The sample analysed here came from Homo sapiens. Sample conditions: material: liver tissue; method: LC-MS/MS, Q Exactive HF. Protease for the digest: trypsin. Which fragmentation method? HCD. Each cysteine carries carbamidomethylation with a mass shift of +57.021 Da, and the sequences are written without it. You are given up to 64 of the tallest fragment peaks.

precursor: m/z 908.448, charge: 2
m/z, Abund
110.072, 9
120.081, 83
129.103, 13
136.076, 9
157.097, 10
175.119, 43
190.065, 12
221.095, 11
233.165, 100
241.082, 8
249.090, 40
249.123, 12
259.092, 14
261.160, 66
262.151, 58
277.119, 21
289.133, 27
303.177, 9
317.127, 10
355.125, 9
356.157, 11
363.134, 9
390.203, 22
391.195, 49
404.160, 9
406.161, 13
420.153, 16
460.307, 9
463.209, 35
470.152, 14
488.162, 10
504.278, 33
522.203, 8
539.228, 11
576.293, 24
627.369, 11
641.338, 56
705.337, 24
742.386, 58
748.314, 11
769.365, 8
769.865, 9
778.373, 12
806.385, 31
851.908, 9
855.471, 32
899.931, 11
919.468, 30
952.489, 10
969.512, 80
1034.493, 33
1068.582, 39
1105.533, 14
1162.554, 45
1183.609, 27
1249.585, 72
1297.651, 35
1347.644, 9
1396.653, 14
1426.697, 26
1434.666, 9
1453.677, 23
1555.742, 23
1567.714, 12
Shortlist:
1. LFEENDVNLTHIESR (prob. 0.99)
PTMs: none
Monoisotopic mass: 1814.8799 Da
Cleavages seen: 14 of 14
From protein: Phenylalanine-4-hydroxylase (PAH, P00439)
Protein positions: 54-68
Precursor neutral mass: 1814.881 Da
Labelled peaks: imm(H) 110.072, imm(F) 120.081, y1 175.119, a2 233.165, EE-H2O internal 241.082, FE-CO internal 249.123, EE internal 259.092, b2 261.160, y2 262.151, FE internal 277.119, b3 390.203, y3 391.195, FEE internal 406.161, EEND internal 488.162, y4 504.278, y5 641.338, y12-NH3++ 705.337, y6 742.386, b6 748.314, b13-NH3++ 769.365, y13-NH3++ 769.865, y13++ 778.373, y14++ 851.908, y7 855.471, p-NH3++ 899.931, y8-NH3 952.489, y8 969.512, y9 1068.582, y10 1183.609, y11 1297.651, y12 1426.697, y13 1555.742